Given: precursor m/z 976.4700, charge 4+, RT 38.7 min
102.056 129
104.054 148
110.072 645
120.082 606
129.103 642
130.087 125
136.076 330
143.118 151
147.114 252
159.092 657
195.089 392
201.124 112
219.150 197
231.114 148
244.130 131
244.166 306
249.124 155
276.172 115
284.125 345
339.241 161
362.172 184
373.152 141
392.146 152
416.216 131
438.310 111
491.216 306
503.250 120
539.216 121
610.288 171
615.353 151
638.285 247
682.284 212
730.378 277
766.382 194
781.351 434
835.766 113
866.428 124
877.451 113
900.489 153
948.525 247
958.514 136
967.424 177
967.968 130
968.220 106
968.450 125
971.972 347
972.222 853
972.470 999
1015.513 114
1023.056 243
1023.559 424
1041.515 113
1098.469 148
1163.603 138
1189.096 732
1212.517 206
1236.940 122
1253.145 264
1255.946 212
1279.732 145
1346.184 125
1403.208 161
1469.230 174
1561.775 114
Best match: HGTDDGVVWMNWKGSWYSMRKMSMKIRPFFPQ
Est. probability: 0.90
PTMs: none
Theoretical neutral mass: 3901.8466 Da
Measured neutral mass: 3901.851 Da
Stretches of unproven order: T3-V7, G14-F30, P31-Q32
Peaks accounted for: 104.054 [imm M], 110.072 [imm H], 120.082 [imm F], 136.076 [imm Y], 159.092 [imm W], 195.089 [b2], 244.130 [y2], 682.284 [b7], 781.351 [b8], 835.766 [y20+++], 967.424 [b9], 971.972 [parent-H2O++++], 972.222 [parent-NH3++++], 972.470 [parent-NH3++++ M+1], 1015.513 [y16-NH3++], 1041.515 [y24+++], 1098.469 [b10], 1189.096 [y19++], 1212.517 [b11], 1236.940 [y30+++], 1253.145 [y20++], 1255.946 [y31+++], 1346.184 [y21++], 1403.208 [y22++], 1561.775 [y24++]

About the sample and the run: The sample under study is from Homo sapiens. Sample conditions: material: blood plasma; clinical group: obesity; extract: undepleted plasma digest. Ions fragmented via HCD.